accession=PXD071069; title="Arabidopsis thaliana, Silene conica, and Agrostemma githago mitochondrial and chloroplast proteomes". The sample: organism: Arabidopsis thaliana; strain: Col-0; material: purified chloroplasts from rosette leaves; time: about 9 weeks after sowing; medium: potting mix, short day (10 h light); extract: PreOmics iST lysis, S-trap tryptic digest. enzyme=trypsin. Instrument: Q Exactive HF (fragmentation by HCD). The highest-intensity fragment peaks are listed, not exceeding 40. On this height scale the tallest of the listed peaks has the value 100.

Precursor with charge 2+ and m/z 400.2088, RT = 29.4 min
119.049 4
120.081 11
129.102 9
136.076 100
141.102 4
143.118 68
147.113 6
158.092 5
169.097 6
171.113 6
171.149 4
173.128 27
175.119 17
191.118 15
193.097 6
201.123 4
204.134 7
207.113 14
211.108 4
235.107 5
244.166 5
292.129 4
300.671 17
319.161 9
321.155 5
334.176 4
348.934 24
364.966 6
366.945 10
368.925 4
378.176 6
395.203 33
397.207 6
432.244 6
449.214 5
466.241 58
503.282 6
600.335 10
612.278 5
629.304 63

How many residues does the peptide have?
Length: 7 residues.

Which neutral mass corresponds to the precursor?
798.403 Da = 2 × (m/z − 1.00728).

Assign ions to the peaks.
175.119 = y1 +R, 395.203 = y3 +GY, 466.241 = y4 +A, 629.304 = y5 +Y, 171.113 = b2 +GL, 334.176 = b3 +Y, 158.092 = y1-17, 321.155 = y2-17, 378.176 = y3-17, 449.214 = y4-17, 612.278 = y5-17, 143.118 = a2, 207.113 = YA-28 internal, 235.107 = YA internal, 292.129 = YAG internal, 136.076 = Imm-Y

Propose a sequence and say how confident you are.
GLYAGYR
Confidence: 98%

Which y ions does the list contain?
y1, y3, y4 and y5.

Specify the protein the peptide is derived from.
S-adenosylmethionine carrier 1, chloroplastic/mitochondrial (SAMC1, Q94AG6, Arabidopsis thaliana), residues 186 to 192 (other genes whose proteins hold it: 2).

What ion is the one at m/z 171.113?
m/z 171.113 = b2; the first 2 residues (GL), charge 1+.